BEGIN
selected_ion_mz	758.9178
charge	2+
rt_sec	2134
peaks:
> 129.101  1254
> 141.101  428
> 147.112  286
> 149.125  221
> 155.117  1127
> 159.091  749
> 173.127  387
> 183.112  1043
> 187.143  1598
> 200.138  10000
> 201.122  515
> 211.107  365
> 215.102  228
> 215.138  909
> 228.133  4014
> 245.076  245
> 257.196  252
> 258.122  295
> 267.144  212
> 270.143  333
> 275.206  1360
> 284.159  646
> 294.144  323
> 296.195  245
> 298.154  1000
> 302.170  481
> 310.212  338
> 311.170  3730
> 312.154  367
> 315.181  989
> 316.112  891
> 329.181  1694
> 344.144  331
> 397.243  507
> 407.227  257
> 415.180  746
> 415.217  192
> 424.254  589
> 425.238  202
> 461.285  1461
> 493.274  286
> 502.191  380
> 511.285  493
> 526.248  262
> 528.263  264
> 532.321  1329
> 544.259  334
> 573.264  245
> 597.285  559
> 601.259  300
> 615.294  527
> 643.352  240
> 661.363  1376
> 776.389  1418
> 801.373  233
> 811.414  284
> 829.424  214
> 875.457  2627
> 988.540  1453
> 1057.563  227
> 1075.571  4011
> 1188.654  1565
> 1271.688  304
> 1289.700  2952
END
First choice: NITLSIVDEAWKK
Match confidence: near certain
PTMs: none | Molecular formula: C69H113N17O21 | Calculated monoisotopic mass: 1515.8297 Da | Error: -5.7 ppm | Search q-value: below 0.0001 | Species: Flavobacterium johnsoniae
Annotated peaks: y1 (147.112), y2 (275.206), y3 (461.285), y4 (532.321), y5 (661.363), y6 (776.389), y7 (875.457), y8 (988.540), y9 (1075.571), y10 (1188.654), y11 (1289.700), b2 (228.133), b3 (329.181), y1-H2O (129.101), y2-H2O (257.196), y5-H2O (643.352), y9-H2O (1057.563), y11-H2O (1271.688), b2-NH3 (211.107), b3-H2O (311.170), b3-NH3 (312.154), b4-H2O (424.254), b4-NH3 (425.238), b5-H2O (511.285), a2 (200.138), int(LS-CO) (173.127), int(LS-H2O) (183.112), int(IT-CO) (187.143), int(LS) (201.122), int(VD) (215.102), int(IT) (215.138), int(DE) (245.076), int(AW) (258.122), int(TLS-H2O) (284.159), int(TLS) (302.170), int(WK) (315.181), int(DEA) (316.112), int(VDE) (344.144), int(VDEA) (415.180), int(SIVD) (415.217), int(DEAW) (502.191), W immonium (159.091)

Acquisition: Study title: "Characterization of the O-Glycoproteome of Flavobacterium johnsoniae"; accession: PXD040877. The sample comes from Flavobacterium johnsoniae UW101. The sample: strain: UW101; material: soluble fraction; extract: SDS-PAGE gel bands, trypsin digest. enzyme=trypsin. The measurements were made on Orbitrap Fusion Lumos.